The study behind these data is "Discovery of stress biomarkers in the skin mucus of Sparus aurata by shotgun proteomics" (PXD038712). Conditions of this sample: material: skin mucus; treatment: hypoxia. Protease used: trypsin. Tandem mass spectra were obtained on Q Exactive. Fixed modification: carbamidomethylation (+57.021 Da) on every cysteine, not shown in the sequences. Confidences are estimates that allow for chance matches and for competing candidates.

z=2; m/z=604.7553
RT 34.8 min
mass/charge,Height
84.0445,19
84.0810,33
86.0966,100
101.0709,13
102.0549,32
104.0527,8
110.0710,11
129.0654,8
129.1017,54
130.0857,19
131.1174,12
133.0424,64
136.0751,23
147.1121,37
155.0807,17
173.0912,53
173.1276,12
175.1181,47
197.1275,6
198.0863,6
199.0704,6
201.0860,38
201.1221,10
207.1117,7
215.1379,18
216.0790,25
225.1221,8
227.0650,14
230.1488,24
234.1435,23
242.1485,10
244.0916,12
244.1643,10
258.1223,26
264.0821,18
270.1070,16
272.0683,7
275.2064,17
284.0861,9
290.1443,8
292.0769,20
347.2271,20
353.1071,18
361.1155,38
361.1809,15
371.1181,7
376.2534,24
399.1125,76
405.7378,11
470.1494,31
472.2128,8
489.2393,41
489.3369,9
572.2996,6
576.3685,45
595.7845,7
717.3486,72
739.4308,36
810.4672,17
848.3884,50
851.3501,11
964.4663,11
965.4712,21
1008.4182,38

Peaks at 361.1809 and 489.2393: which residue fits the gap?
Taking the difference yields 128.0584, in agreement with glutamine (Q), residue mass 128.0586.

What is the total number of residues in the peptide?
10 residues in total.

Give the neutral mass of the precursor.
Computed: 1207.496 Da. Method: (m/z − 1.00728) × 2.

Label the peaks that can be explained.
175.1181	y1
290.1443	y2
361.1809	y3
489.2393	y4
717.3486	y6
848.3884	y7
1008.4182	y8
201.0860	b2
361.1155	b3
472.2128	y4-NH3
173.0912	a2
84.0445	imm. E-H2O
86.0966	imm. L/I
101.0709	imm. Q
102.0549	imm. E
104.0527	imm. M
133.0424	imm. C(cam)

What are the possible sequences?
AECMLDQADR
Match confidence: 99%
Not ruled out: -

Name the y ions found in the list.
y1, y2, y3, y4, y6, y7 and y8.